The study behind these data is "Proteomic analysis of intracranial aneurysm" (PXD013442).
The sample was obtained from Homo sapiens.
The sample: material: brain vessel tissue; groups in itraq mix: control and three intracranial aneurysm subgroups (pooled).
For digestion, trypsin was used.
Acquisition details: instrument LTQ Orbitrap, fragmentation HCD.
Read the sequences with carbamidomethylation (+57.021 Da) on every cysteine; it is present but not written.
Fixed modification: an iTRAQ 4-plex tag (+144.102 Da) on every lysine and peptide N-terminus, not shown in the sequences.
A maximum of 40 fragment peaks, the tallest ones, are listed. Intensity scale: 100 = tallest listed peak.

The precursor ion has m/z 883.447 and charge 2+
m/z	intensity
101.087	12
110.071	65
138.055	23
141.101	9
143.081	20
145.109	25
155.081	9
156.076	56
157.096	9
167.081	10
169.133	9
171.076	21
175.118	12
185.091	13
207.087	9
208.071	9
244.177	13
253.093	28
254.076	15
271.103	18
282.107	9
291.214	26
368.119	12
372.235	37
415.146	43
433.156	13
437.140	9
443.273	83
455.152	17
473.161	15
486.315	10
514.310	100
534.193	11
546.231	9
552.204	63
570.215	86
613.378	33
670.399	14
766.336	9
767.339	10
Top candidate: VQAAVGTSAAPVPSDN[Deamidated]H
How sure: 0.99
Could also be: none in contention
Mods: deamidation on N16 | Chemical formula: C72[13C]3H120N21[15N]O27 | Calculated monoisotopic mass: 1764.8764 Da | Matched intensity: 80% | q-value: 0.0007 | Protein match: Apolipoprotein E (APOE, P02649) | Protein positions: 301-317 | Neutral mass: 1764.879 Da | Order not shown by the fragments: T7-A10, P11-V12, S14-D15
Ion assignments:
101.087	12	unassigned
110.071	65	H immonium
138.055	23	unassigned
141.101	9	unassigned
143.081	20	int(AA)
145.109	25	whole tag
155.081	9	unassigned
156.076	56	y1
157.096	9	int(VG)
167.081	10	int(PS-H2O)
169.133	9	unassigned
171.076	21	unassigned
175.118	12	unassigned
185.091	13	int(PS)
207.087	9	unassigned
208.071	9	unassigned
244.177	13	b1
253.093	28	y2-H2O
254.076	15	y2-NH3
271.103	18	y2
282.107	9	unassigned
291.214	26	unassigned
368.119	12	y3-H2O
372.235	37	b2
415.146	43	int(PSDN[Deamidated])
433.156	13	unassigned
437.140	9	unassigned
443.273	83	b3
455.152	17	y4-H2O
473.161	15	y4
486.315	10	a4
514.310	100	b4
534.193	11	unassigned
546.231	9	unassigned
552.204	63	y5-H2O
570.215	86	y5
613.378	33	b5
670.399	14	b6
766.336	9	y7
767.339	10	unassigned